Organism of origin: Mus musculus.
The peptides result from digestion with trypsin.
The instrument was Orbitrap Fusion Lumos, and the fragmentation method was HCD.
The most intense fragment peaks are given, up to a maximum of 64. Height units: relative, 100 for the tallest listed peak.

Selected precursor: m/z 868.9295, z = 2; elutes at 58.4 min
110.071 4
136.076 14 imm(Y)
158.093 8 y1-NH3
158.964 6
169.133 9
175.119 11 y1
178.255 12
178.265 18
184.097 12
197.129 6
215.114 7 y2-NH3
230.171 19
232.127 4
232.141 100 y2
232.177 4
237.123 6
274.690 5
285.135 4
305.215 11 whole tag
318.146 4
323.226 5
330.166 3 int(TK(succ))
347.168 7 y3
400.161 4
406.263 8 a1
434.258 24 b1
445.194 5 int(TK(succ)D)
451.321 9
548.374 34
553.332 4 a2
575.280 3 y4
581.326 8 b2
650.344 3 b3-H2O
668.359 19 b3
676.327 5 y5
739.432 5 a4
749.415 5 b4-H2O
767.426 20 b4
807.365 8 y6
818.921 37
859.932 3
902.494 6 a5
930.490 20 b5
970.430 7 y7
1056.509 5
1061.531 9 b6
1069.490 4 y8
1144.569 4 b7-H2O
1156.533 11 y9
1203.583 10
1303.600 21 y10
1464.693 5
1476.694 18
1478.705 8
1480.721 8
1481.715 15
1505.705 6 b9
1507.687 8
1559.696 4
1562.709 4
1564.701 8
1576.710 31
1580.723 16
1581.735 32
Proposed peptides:
* (tmtpro)-EFSVYMTK(succ)DGR, probability 0.90
Monoisotopic mass: 1735.8412 Da
Precursor mass error: +1.9 ppm
Residues the ladder does not order: none